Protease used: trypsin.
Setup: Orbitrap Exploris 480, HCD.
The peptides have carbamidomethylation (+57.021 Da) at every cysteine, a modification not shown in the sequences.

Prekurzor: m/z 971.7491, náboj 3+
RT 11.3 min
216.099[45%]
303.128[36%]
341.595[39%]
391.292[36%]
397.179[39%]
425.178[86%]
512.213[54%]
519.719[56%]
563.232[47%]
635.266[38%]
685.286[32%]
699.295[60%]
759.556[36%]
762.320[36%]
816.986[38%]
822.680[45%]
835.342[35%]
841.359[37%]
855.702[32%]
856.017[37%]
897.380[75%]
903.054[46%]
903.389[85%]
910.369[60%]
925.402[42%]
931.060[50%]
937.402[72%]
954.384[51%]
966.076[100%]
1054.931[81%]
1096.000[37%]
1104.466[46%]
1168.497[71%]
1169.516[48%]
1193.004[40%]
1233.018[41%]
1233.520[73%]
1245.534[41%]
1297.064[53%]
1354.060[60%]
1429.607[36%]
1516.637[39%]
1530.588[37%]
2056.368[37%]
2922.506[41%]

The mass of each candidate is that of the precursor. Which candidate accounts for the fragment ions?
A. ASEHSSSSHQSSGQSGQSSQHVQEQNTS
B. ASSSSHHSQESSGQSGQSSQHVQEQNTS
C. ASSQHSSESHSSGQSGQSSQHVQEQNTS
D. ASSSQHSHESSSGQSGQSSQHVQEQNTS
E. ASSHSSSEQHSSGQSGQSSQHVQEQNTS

Option A: ASEHSSSSHQSSGQSGQSSQHVQEQNTS. b and y ions with a match: 16 for A, 13 for B, 14 for C, 14 for D and 13 for E.

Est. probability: 99%
Annotated peaks: 966.076 parent-NH3^3+, 425.178 b4, 1054.931 b21^2+, 1233.520 b24^2+ isotope, 1168.497 b23^2+, 699.295 b14^2+, 910.369 b9, 1354.060 b26^2+, 519.719 b10^2+, 512.213 b5, 1297.064 b25^2+, 563.232 b11^2+, 1104.466 b22^2+, 216.099 QS internal, 925.402 y8-NH3, 1233.018 b24^2+, 1193.004 y23-NH3^2+, 1516.637 y14, 635.266 b13^2+, 762.320 b16-H2O^2+, 303.128 y3-H2O, 1429.607 y13, 835.342 b17^2+